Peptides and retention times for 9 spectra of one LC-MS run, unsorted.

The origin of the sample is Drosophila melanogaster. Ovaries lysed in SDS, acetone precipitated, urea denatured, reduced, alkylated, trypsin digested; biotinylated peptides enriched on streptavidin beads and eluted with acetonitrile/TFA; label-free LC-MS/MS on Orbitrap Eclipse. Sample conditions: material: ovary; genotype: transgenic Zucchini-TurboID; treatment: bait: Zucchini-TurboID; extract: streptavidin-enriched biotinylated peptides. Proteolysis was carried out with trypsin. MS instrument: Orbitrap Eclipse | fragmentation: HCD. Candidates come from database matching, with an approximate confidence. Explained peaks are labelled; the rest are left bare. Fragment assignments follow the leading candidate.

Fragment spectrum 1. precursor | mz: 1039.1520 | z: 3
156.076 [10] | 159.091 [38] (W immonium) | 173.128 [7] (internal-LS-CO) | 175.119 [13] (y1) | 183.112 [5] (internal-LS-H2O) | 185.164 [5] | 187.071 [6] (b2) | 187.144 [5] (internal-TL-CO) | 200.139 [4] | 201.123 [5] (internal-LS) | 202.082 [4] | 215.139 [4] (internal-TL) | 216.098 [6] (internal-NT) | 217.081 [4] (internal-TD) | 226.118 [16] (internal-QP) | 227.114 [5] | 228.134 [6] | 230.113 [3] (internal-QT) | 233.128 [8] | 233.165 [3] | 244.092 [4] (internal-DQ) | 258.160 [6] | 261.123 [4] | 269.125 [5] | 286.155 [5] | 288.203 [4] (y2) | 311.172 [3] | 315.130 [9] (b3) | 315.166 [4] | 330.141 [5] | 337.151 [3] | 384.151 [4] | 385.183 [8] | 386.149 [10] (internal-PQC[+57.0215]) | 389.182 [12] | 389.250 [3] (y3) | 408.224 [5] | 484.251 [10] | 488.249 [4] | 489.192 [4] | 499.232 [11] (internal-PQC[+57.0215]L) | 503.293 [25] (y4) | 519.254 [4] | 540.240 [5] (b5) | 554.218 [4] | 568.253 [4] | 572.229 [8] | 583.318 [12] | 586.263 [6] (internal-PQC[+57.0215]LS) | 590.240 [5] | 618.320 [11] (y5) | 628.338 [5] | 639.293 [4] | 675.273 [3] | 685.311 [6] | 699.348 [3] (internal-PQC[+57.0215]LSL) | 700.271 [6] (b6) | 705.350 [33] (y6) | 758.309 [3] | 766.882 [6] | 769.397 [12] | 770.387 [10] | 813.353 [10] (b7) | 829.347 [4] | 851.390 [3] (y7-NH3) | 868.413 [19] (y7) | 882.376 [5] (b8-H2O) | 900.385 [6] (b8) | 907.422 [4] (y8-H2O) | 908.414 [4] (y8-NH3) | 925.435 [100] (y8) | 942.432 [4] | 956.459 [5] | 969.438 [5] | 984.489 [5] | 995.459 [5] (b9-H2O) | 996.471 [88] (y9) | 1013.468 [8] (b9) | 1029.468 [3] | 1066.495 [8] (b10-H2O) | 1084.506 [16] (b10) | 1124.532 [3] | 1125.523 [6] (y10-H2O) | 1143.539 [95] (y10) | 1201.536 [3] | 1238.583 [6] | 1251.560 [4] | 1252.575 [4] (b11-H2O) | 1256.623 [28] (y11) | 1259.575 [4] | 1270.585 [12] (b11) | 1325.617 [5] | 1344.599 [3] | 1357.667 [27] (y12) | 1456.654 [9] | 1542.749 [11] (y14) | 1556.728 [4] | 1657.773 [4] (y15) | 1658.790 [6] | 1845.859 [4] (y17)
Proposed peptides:
  ADQPQC[+57.0215]LSLAWSTDGQTLFAGYSDNTIR 99%
RT: 56.4 min

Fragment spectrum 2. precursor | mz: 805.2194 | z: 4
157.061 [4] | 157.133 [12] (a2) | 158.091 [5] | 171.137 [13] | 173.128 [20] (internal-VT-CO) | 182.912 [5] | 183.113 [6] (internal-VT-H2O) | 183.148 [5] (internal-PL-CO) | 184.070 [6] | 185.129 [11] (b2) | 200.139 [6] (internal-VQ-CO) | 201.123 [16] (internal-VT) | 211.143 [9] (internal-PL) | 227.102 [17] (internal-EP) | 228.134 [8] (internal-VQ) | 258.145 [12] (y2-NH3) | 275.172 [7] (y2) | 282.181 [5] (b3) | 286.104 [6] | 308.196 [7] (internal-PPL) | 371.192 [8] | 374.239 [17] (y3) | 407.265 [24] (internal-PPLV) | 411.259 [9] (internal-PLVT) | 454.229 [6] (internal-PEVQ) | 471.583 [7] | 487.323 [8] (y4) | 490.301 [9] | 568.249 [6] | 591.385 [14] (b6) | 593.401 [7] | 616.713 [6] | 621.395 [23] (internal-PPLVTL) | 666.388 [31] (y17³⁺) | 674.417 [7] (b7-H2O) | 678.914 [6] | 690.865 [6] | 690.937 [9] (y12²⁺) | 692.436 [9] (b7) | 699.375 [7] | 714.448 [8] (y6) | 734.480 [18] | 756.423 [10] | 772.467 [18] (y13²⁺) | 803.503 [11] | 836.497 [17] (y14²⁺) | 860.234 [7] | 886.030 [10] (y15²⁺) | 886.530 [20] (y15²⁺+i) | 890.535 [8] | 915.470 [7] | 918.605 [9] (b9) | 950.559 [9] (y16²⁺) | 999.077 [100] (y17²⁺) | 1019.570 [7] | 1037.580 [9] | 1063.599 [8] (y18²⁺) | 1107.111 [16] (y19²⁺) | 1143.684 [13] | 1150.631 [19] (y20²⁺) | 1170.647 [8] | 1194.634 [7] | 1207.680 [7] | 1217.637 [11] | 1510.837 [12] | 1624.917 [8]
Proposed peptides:
  LAPPLVTLLSSEPEVQYVALRNINLIVQK 99%
RT: 96.8 min

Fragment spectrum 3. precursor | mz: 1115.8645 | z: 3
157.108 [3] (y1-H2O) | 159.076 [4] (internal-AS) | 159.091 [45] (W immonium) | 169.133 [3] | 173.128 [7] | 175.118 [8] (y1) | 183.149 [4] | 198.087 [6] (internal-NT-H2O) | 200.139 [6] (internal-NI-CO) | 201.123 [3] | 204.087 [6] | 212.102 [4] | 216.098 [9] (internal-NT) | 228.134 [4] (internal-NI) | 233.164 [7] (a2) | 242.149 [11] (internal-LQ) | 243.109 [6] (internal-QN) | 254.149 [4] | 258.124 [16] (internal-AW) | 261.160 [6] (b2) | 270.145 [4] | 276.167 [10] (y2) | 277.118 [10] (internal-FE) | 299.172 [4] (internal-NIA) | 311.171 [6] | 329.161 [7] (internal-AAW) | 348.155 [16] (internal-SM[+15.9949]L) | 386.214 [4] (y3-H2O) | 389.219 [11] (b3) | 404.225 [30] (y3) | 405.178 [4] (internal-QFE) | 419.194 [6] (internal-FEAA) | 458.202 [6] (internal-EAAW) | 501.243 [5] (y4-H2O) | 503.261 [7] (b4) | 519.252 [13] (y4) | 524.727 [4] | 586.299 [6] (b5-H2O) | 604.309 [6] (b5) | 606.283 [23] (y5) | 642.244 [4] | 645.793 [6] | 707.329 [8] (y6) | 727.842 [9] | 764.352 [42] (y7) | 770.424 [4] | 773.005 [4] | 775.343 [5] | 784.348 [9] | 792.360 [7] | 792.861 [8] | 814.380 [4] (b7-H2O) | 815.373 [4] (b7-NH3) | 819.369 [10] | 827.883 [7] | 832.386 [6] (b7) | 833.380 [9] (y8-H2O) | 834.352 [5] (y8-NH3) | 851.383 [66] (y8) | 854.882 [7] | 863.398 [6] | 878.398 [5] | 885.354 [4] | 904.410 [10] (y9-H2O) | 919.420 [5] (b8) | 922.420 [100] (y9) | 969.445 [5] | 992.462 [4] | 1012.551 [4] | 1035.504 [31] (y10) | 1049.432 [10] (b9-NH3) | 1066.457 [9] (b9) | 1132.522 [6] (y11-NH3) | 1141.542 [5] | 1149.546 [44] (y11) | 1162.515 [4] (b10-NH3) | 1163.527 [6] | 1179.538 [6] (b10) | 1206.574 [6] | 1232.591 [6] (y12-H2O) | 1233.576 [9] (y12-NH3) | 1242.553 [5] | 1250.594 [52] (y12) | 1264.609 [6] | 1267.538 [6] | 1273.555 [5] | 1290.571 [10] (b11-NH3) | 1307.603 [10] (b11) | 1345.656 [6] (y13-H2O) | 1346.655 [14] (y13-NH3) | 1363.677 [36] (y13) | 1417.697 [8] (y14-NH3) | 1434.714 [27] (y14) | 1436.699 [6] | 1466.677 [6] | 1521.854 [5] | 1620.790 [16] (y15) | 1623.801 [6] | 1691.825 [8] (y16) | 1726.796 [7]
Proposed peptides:
  FLQNTNNSM[+15.9949]LQFEAAWALTNIASGTSDQTR 99%
RT: 64.4 min

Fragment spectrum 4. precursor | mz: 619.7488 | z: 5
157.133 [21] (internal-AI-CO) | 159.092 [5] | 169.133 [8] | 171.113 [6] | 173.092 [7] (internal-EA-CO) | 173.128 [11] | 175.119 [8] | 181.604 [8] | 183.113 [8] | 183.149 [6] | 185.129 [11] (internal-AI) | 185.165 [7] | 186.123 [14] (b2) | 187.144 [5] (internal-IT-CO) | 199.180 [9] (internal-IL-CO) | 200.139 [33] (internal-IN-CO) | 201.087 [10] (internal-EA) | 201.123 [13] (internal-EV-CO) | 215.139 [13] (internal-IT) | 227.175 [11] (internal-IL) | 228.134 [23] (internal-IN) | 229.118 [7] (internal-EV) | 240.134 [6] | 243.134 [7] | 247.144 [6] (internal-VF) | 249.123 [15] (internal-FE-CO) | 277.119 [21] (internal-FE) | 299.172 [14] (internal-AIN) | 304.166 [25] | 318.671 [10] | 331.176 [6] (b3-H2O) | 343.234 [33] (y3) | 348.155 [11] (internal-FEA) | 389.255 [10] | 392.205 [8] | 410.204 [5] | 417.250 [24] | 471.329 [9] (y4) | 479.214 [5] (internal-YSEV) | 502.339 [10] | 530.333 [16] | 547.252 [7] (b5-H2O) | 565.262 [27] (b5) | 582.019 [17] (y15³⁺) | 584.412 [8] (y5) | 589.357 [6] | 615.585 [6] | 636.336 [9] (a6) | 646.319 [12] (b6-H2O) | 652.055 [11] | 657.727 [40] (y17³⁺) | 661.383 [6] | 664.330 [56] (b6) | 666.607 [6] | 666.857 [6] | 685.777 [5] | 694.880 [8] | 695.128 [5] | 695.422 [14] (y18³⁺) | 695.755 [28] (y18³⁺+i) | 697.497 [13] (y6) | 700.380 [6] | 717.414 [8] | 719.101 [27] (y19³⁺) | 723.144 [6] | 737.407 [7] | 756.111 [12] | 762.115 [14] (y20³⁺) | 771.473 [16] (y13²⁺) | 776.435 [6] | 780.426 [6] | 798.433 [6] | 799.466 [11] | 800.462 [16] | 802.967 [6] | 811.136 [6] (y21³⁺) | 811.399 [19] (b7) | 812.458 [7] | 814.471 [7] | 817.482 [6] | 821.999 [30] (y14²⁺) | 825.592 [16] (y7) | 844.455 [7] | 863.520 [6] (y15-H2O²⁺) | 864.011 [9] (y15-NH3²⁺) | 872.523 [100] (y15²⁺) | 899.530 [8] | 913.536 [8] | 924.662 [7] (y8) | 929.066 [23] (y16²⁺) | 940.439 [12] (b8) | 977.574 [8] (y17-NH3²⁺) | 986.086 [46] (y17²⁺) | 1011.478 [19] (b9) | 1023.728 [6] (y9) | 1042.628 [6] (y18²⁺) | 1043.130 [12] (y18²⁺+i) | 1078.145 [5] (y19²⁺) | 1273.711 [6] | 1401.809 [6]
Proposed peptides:
  GKYSEVFEAINITTTEKC[+57.0215]VVKILKPVK 99%
RT: 53.1 min

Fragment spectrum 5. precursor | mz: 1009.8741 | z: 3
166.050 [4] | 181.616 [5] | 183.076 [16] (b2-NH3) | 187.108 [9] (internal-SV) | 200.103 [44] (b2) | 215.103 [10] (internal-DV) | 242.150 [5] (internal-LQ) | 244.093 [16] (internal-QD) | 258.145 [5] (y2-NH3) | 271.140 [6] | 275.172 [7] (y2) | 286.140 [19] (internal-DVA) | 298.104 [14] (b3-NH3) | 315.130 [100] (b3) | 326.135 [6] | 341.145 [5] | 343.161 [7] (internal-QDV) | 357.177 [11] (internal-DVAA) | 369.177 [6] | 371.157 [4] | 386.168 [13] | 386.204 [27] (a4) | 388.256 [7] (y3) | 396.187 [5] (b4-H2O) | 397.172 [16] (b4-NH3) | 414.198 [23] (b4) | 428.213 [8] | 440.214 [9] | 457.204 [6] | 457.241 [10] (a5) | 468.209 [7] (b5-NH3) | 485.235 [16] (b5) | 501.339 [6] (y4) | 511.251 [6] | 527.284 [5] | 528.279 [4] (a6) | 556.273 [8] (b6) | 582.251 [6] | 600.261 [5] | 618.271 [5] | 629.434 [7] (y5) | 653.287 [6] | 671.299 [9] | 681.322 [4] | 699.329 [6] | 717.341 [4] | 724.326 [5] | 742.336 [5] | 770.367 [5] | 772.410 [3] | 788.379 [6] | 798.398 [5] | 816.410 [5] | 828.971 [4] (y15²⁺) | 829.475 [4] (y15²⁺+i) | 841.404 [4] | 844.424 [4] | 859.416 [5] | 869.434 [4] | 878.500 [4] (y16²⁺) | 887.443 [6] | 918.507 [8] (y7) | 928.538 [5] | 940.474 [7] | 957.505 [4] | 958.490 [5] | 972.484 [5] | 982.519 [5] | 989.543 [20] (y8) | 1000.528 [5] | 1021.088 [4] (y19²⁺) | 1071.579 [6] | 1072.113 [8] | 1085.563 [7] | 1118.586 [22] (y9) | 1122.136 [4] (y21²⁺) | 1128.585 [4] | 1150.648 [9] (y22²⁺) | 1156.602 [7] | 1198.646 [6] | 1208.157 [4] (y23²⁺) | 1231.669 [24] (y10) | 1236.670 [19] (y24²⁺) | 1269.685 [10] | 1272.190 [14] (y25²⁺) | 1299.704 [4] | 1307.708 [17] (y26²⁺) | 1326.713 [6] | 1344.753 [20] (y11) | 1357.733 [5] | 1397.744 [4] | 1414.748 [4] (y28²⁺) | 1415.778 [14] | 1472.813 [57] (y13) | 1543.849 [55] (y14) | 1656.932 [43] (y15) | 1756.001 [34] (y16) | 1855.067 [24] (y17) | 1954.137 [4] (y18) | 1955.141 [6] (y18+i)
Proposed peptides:
  AQDVAAGDGTTSVVVIAGALLEAC[+57.0215]EKLLQK 99%
RT: 95.2 min

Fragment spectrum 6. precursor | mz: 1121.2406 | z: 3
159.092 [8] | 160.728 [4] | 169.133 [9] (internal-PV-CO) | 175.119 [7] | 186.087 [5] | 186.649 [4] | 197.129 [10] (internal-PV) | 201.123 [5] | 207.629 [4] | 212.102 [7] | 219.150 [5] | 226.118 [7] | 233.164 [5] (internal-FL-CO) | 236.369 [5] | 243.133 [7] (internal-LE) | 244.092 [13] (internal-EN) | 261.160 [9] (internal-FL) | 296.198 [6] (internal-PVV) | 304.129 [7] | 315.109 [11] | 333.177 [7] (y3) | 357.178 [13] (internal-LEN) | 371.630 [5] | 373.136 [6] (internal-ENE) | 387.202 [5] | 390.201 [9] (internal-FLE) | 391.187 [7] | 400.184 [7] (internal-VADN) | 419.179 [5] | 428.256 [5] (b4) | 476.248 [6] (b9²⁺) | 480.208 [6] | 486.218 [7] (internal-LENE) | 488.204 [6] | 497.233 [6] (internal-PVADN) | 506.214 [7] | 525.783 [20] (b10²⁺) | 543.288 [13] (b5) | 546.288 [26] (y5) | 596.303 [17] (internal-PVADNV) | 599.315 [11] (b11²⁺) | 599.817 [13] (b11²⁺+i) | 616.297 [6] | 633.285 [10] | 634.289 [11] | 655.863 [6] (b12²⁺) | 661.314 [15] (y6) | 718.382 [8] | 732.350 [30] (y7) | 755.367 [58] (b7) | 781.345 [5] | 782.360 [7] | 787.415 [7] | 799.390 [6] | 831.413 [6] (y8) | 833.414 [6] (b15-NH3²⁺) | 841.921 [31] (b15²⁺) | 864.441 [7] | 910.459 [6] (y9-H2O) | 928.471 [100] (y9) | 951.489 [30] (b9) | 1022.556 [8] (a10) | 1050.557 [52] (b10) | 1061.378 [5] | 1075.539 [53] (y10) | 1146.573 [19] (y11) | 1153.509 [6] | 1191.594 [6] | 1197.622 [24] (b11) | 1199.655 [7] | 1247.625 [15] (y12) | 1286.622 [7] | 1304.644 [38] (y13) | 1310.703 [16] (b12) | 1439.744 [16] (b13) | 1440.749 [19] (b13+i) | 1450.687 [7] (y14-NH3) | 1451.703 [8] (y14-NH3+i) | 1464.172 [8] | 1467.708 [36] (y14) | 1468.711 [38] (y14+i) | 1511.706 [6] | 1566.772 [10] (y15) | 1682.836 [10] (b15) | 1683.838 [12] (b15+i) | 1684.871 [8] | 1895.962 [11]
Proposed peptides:
  SAIRDPDPVVFLENELVYGTAFPVADNVADK 99%
RT: 80.1 min

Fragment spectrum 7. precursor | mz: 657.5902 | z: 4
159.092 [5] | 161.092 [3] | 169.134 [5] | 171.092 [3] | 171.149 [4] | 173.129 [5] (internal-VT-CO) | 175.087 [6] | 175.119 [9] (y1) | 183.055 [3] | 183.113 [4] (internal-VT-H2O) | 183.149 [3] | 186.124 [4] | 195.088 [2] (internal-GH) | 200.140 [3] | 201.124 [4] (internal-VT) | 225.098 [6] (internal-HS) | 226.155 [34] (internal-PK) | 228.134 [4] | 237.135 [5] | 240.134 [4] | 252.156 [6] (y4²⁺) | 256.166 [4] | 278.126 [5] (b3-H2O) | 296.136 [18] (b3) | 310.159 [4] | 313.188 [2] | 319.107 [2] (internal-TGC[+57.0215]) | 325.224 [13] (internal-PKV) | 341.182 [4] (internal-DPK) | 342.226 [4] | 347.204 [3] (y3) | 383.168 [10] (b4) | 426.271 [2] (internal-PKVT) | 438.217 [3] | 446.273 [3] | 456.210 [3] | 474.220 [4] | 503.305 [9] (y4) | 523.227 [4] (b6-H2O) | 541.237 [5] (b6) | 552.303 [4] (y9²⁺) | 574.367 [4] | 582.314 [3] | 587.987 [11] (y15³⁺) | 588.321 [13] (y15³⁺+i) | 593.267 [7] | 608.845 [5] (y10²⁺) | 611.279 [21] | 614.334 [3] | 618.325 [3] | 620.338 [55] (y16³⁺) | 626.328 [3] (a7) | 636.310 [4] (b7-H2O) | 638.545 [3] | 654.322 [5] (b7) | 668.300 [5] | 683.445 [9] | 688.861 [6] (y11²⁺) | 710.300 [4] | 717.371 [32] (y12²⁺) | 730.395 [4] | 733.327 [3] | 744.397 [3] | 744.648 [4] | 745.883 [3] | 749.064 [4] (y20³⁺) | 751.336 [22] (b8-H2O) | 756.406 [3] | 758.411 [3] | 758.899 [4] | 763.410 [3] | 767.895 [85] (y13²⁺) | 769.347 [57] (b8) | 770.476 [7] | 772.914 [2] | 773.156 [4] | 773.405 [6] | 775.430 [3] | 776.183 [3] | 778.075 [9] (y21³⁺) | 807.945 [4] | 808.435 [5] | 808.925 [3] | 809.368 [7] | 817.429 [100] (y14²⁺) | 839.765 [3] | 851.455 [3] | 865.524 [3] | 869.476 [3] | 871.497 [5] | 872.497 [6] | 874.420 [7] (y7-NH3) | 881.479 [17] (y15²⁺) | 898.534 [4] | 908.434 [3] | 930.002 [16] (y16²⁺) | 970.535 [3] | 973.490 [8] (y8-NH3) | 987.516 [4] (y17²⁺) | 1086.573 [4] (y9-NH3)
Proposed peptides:
  TGHSGTLDPKVTGC[+57.0215]LIVC[+57.0215]IDRATR 99%
RT: 35.9 min

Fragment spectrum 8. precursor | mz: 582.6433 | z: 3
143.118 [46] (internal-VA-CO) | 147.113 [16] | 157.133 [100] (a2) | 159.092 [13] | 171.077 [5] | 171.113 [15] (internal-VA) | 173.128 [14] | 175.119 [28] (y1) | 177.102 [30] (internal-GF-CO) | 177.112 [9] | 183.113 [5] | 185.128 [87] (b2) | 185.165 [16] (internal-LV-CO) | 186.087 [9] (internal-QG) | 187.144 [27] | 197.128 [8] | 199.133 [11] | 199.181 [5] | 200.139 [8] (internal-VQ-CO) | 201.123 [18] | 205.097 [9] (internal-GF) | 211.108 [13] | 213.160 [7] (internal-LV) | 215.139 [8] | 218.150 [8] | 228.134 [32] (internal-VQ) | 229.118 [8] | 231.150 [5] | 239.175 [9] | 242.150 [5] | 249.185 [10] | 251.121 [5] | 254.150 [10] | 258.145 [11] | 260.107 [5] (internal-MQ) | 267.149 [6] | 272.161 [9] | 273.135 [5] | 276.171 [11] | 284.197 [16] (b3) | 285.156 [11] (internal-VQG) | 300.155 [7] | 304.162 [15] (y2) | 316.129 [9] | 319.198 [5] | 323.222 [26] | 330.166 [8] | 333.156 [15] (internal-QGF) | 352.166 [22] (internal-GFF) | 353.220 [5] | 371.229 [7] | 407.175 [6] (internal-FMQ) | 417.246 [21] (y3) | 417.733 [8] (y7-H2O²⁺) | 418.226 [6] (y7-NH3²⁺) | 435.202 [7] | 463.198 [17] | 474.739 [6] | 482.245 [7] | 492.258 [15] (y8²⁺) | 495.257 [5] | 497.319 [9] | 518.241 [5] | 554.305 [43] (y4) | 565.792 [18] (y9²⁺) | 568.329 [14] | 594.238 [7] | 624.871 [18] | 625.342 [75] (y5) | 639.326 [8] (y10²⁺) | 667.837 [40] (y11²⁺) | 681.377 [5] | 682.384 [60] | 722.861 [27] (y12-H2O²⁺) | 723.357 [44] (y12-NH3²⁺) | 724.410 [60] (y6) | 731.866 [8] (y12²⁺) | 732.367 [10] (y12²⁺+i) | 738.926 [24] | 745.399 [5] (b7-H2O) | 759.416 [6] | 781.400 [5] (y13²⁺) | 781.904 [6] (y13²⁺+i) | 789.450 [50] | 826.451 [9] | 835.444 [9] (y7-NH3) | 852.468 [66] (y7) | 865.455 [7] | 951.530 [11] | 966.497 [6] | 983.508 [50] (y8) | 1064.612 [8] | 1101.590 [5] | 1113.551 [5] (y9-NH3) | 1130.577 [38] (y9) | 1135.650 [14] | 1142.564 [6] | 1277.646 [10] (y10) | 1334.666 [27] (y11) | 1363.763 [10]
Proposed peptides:
  ALVQGFFMQVAHLER 99%
RT: 61.3 min

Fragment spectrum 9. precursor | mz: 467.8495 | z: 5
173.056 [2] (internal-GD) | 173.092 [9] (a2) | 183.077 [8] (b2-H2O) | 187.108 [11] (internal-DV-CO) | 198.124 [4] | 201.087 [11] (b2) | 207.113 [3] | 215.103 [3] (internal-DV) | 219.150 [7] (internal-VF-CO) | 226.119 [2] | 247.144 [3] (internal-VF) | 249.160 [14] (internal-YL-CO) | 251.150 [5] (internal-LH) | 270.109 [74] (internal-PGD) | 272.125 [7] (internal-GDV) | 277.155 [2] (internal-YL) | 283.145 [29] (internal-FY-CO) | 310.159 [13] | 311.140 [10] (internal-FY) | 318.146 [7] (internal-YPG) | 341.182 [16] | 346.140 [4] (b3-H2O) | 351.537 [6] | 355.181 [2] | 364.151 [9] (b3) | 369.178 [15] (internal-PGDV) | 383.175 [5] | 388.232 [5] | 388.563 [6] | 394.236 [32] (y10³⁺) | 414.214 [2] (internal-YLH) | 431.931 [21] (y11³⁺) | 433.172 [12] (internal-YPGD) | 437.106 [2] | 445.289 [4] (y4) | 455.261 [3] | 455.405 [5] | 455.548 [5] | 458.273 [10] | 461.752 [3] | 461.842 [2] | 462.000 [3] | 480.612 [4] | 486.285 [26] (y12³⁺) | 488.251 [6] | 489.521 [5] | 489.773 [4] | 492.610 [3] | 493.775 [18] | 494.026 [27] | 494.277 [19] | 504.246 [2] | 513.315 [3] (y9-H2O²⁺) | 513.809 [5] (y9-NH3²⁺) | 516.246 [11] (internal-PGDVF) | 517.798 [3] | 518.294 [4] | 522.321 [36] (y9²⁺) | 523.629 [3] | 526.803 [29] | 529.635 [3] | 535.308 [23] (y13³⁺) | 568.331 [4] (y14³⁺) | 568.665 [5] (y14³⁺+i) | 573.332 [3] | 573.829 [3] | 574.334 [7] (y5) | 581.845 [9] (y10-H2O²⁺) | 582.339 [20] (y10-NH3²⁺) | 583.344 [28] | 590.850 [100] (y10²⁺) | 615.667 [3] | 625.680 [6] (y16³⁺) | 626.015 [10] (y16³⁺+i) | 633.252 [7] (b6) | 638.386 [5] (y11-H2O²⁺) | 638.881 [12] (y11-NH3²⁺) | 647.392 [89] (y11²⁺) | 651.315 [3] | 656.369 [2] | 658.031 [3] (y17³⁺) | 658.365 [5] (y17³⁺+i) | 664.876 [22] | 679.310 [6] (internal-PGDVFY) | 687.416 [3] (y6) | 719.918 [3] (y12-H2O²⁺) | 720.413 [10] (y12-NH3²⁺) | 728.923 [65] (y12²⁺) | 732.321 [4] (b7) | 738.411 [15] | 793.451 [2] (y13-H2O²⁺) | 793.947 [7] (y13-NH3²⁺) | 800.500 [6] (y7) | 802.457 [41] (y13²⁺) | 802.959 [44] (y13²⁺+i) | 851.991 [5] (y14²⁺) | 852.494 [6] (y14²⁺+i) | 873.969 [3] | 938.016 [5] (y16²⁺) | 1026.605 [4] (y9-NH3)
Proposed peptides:
  EAYPGDVFYLHSRLLERAAK 99%
RT: 36.0 min